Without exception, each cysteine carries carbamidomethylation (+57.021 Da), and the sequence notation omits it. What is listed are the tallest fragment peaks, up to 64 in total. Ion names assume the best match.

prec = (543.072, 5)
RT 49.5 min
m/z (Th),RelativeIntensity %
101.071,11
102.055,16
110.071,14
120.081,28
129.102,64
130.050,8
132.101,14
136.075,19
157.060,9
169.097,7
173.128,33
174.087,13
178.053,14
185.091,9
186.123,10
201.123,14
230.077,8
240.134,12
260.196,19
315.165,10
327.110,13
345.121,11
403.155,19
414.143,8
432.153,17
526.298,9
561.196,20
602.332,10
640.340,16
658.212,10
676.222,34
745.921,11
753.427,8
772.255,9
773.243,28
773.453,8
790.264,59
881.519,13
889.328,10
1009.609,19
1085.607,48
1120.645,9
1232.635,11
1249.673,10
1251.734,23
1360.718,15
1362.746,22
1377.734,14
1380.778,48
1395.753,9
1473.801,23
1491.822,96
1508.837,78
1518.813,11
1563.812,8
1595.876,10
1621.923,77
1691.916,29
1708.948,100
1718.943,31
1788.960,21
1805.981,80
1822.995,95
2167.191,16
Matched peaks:
  132.101 y1+
  260.196 y2+
  526.298 y4+
  640.340 y5+
  753.427 y6+
  881.519 y7+
  1009.609 y8+
  1251.734 y10+
  1380.778 y11+
  1508.837 y12+
  1621.923 y13+
  1708.948 y14+
  1822.995 y15+
  185.091 b2+
  345.121 b3+
  432.153 b4+
  561.196 b5+
  676.222 b6+
  790.264 b7+
  889.328 b8+
  1120.645 y9-H2O+
  1491.822 y12-NH3+
  745.921 y12-H2O++
  1691.916 y14-NH3+
  1805.981 y15-NH3+
  327.110 b3-H2O+
  414.143 b4-H2O+
  658.212 b6-H2O+
  772.255 b7-H2O+
  773.243 b7-NH3+
  173.128 SL-CO internal
  201.123 SL internal
  230.077 DN internal
  315.165 NSL internal
  101.071 imm. Q
  102.055 imm. E
  110.071 imm. H
Call: PSCSEDNVNSLQELEKKINHEKL
Match probability: 0.99
PTMs: only the fixed ones
Formula: C113H187N33O42S
Explained intensity: 70%
Bond coverage: 19 of 22
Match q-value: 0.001
Protein match: Serpin B12 (Serpinb12, Q9D7P9)
Organism: Mus musculus

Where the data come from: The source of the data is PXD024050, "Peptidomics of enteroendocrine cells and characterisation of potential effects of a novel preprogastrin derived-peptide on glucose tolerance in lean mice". The sample was sourced from Mus musculus. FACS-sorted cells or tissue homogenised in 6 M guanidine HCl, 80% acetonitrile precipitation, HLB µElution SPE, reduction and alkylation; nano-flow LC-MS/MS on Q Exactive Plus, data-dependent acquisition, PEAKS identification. The spectra come from peptides that were not subjected to protease digestion.